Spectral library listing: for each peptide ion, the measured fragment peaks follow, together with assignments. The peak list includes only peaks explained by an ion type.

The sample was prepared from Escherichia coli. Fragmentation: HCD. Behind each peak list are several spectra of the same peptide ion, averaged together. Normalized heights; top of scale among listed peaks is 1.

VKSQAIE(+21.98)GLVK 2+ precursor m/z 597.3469
1094.627, 0.021 y10
1047.587, 0.121 b10
1019.592, 0.121 a10
966.529, 0.562 y9
948.518, 0.200 b9
920.524, 0.075 a9
879.498, 0.054 y8
835.437, 0.033 b8
778.414, 0.034 b7
751.437, 0.059 y7
680.400, 0.025 y6
588.347, 0.091 parent-18^2
567.314, 0.021 y5
547.817, 0.232 y10^2
539.305, 0.033 y10-17^2
538.810, 0.033 y10-18^2
524.298, 0.033 b10^2
483.769, 0.050 y9^2
474.762, 0.038 b9^2
416.290, 0.030 y4
315.209, 0.017 b3
246.183, 0.088 y2
229.155, 0.020 y2-17
228.172, 0.117 b2
211.145, 0.024 b2-17
185.130, 0.022 internal AI
157.135, 0.072 internal AI-28
147.114, 0.283 y1
130.087, 0.139 y1-17
129.103, 1.000 y1-18
101.072, 0.032 immonium Q
86.098, 0.125 immonium L/I
84.082, 0.173 immonium K-17
84.046, 0.024 immonium Q-17
Match confidence: 0.99

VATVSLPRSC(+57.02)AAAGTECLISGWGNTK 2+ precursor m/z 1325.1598
1578.752, 0.107 y16
1507.724, 0.150 y15
1436.685, 0.256 y14
1365.648, 0.544 y13
1308.624, 0.132 y12
1207.570, 0.171 y11
1135.551, 0.195 b23-18^2
1078.531, 0.154 y10
975.524, 0.179 y9
862.446, 0.416 y8
749.357, 1.000 y7
662.326, 0.477 y6
605.305, 0.196 y5
419.225, 0.476 y4
248.161, 0.125 y2
171.113, 0.131 b2
129.102, 0.111 y1-18
Match confidence: 0.98

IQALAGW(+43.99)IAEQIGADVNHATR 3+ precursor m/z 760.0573
1494.774, 0.096 y14
1381.691, 0.367 y13
1310.656, 0.246 y12
1181.616, 0.254 y11
1053.553, 0.418 y10
940.466, 1.000 y9
883.442, 0.143 y8
812.407, 0.174 y7
747.886, 0.105 y14^2
697.379, 0.212 y6
691.349, 0.135 y13^2
598.314, 0.115 y5
484.272, 0.142 y4
347.206, 0.096 y3
175.121, 0.183 y1
159.093, 0.235 immonium W
Match confidence: 0.99

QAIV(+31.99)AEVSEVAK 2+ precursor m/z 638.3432
963.484, 0.327 y9
832.430, 1.000 y8
830.419, 0.224 b8
761.394, 0.419 y7
632.356, 0.276 y6
629.332, 0.496 parent-18^2
533.288, 0.229 y5
446.255, 0.177 y4
313.184, 0.754 b3
296.158, 0.213 b3-17
295.175, 0.223 b3-18
218.147, 0.296 y2
200.137, 0.180 y2-18
200.101, 0.879 b2
183.074, 0.228 b2-17
182.090, 0.485 b2-18
172.106, 0.654 a2
147.111, 0.273 y1
129.101, 0.368 y1-18
Match confidence: 0.99